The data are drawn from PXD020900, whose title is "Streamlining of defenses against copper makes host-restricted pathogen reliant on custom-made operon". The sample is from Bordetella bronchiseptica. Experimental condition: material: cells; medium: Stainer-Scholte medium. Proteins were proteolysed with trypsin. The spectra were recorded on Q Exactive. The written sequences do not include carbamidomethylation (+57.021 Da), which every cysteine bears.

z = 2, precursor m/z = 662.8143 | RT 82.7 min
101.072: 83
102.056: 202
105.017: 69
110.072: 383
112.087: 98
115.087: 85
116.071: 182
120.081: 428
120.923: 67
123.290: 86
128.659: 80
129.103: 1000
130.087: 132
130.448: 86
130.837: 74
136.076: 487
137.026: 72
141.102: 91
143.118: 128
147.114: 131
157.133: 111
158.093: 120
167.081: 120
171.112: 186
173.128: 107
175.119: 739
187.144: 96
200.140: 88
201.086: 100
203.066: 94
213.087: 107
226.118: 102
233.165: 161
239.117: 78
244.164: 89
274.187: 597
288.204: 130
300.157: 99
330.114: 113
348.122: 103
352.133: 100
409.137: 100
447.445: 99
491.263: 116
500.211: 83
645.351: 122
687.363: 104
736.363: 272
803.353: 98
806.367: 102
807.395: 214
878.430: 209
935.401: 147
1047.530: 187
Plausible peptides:
1. VAEM[+15.9949]AASYPDVR	confident, 99%
Modified residues: oxidation on M4
Elemental formula: C56H89N15O20S
Calculated monoisotopic mass: 1323.6129 Da
Precursor error: +0.9 ppm
Intensity explained: 39%
Bond coverage: 7 of 11
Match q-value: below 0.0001
Protein's organism: Bordetella bronchiseptica
Residues whose order the peaks leave open: V1-A2, S7-D10
Fragment ions: 102.056 [immonium E], 112.087 [immonium R-NH3], 136.076 [immonium Y], 143.118 [a2], 158.093 [y1-NH3], 171.112 [b2], 175.119 [y1], 274.187 [y2], 300.157 [b3], 330.114 [int(AEM[+15.9949]-H2O)], 348.122 [int(AEM[+15.9949])], 500.211 [b5-H2O], 736.363 [y6], 807.395 [y7], 878.430 [y8]